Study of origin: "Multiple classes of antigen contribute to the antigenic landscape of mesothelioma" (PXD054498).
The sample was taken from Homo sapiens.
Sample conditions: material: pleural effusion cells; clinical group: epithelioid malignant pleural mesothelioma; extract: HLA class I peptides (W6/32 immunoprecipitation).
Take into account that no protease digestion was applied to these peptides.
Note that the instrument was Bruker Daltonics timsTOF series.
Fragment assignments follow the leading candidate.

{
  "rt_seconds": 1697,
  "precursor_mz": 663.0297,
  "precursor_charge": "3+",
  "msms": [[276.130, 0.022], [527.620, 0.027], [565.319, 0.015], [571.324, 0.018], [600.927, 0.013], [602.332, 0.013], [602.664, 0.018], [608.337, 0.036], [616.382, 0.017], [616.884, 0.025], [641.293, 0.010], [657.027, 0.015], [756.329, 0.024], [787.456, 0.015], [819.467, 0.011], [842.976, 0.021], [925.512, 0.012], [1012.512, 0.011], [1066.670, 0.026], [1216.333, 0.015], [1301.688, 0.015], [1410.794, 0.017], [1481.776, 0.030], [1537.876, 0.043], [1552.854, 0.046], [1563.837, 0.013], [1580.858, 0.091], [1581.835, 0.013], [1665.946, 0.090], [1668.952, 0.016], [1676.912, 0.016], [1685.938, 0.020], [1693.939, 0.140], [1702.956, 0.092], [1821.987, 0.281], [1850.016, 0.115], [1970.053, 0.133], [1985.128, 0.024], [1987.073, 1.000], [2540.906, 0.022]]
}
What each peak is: y7 (819.467), y10^2+ +KKR (616.382), y14^2+ (787.456), y15 +E (1702.956), y16 +F (1850.016), y16^2+ (925.512), b6 (641.293), b7 +D (756.329), b9 +KK (1012.512), b13 (1481.776), b14 +V (1580.858), b15 +I (1693.939), b16 +Q (1821.987), y2-18 (276.130), y15-17 (1685.938), y15-18^2+ (842.976), b14-17 (1563.837), b15-17 (1676.912), a14 (1552.854), a15 (1665.946), precursor-18^3+ (657.027), precursor (1987.073)
Proposed sequence: HFELGGDKKRKGQVIQF - 0.99
Modified residues: none | Precursor mass error: -6.4 ppm | Bond coverage: 11 of 16